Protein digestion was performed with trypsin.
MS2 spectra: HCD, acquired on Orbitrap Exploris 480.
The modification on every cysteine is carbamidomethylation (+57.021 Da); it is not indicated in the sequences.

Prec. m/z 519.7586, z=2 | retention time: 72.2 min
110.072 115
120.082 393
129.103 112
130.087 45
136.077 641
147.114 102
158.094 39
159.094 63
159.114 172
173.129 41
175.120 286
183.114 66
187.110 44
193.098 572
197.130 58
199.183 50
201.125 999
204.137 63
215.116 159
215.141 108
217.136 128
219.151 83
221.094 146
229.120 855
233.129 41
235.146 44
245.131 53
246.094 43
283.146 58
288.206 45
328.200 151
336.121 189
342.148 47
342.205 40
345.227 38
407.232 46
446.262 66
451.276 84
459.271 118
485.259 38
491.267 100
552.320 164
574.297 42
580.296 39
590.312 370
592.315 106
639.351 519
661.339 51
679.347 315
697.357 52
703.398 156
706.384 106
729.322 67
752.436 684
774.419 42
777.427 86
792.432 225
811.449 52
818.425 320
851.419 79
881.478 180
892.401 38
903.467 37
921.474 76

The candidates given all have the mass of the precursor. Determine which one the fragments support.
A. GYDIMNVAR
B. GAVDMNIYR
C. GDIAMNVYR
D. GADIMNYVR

A, peptide GYDIMNVAR.

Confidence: 99%
Peak annotations: {"136.08": "imm(Y)", "158.09": "y1-NH3", "175.12": "y1", "193.10": "a2", "221.09": "b2", "328.20": "y3-NH3", "336.12": "b3", "345.23": "y3", "459.27": "y4", "590.31": "y5", "703.40": "y6", "818.43": "y7"}